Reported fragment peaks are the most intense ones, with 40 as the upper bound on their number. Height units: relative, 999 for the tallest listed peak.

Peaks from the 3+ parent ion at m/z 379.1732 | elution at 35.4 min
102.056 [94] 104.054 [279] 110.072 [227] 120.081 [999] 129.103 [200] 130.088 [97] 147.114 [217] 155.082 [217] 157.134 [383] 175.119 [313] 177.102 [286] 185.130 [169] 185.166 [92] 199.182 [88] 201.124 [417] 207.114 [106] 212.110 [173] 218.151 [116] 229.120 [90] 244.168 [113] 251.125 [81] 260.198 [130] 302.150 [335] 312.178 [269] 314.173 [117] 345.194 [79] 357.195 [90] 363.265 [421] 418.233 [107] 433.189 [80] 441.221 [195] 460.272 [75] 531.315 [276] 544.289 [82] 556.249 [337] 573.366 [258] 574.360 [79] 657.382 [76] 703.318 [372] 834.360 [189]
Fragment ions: immonium E 102.056; immonium M 104.054; immonium H 110.072; immonium F 120.081; b2 155.082; y1 175.119; y3-H2O++ 212.110; b3 302.150; y2 312.178; b4 433.189; y3 441.221; y4 556.249; y5 703.318; y6 834.360
Proposed peptide: PGFMFDEHR
Estimated confidence: almost certain, 99%
Modified residues: none
Chemical formula: C51H70N14O14S
Calculated mass: 1134.4917 Da
Explained intensity: 49%
Cleavages seen: 7 of 8
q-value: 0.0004
Protein match: MIOREX complex component 2 (COQ11, Q05892)
Residues: 200-208
Taxon: Saccharomyces cerevisiae
Neutral mass: 1134.498 Da
Residues whose order the peaks leave open: P1-G2

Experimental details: The sample is from Saccharomyces cerevisiae. Recorded for this sample: material: mitochondria; genotype: wild type; method: Orbitrap Exploris 480, DDA positive mode. The digest was prepared with trypsin. Tandem mass spectra were obtained by HCD.